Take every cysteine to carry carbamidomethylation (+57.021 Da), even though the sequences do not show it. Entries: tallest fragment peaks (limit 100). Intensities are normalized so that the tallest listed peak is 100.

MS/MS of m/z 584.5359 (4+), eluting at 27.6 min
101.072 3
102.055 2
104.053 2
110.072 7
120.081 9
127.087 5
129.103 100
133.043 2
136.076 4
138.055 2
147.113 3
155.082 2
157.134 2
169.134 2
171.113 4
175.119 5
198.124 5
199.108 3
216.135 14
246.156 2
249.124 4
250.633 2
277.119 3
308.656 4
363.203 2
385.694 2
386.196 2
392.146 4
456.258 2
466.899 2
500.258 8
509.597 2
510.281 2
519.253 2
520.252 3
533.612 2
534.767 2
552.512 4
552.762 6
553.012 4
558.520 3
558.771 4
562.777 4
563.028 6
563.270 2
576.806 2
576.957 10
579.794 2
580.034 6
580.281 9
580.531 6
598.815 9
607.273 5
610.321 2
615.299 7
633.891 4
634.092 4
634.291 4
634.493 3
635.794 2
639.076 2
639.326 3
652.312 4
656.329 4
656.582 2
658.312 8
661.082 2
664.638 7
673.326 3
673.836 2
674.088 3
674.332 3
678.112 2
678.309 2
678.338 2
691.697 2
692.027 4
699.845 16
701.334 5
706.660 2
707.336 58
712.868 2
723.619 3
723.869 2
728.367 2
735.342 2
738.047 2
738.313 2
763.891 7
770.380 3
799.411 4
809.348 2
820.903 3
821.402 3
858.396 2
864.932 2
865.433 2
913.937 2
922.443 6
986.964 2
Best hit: SKFEDMAKSDKARYDREMK
Assignment confidence: very strong, 99%
Calculated mass: 2334.1097 Da | Species: Homo sapiens | Stretches of unproven order: A12-M18
Interpreted peaks: imm. E 102.055, imm. M 104.053, imm. F 120.081, y1-H2O 129.103, imm. Y 136.076, y1 147.113, b2-H2O 198.124, b2-NH3 199.108, b2 216.135, FE-CO internal 249.124, FE internal 277.119, b3 363.203, FED internal 392.146, y11 3+ 466.899, y12 3+ 509.597, y8 2+ 534.767, y18 4+ 562.777, y18 4+ M+1 563.028, y14 3+ 576.957, precursor-H2O 4+ 580.034, precursor-NH3 4+ 580.281, precursor-NH3 4+ M+1 580.531, y9 2+ 598.815, b5 607.273, y15 3+ 615.299, y10 2+ 656.329, y16 3+ 658.312, y11 2+ 699.845, y17 3+ 707.336, b6 738.313, y12 2+ 763.891, y13 2+ 799.411, b7 809.348, y14 2+ 864.932, y14 2+ M+1 865.433, y15-NH3 2+ 913.937, y15 2+ 922.443, y16 2+ 986.964

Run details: Sample source (organism): Homo sapiens. Sample conditions: strain: K562; material: cytoplasmic fraction; extract: total protein; method: nanoLC-MS/MS Q Exactive Plus, data-dependent; fraction: unfractionated. Protease used: trypsin. For these spectra the fragmentation method was HCD.